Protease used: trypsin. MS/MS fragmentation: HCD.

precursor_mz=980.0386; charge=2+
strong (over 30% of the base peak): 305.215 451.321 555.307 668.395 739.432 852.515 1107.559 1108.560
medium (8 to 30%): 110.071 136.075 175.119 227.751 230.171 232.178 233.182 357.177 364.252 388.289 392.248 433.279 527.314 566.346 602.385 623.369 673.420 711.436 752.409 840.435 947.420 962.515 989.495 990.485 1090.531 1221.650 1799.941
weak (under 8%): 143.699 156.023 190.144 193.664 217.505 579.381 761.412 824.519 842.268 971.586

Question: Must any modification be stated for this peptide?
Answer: Reportable modification: yes; a TMTpro tag on the N-terminus and a TMTpro tag on K13.

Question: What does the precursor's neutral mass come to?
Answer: Using (m/z − 1.00728) × 2, the mass is 1958.063 Da.

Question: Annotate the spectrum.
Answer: 451.321: y1 +K(tmtpro), 566.346: y2 +D, 752.409: y4 +GE, 1107.559: y8, 392.248: b1 +(tmtpro)-S, 555.307: b2 +Y, 668.395: b3 +L, 739.432: b4 +A, 852.515: b5 +L, 1090.531: y8-NH3, 364.252: a1, 527.314: a2, 711.436: a4, 824.519: a5, 136.075: immonium Y, 305.215: tag ion

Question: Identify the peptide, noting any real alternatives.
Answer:
1. (tmtpro)-SYLALPGNSGEDK(tmtpro) (prob. 0.98)

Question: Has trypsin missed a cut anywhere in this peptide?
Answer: None were missed.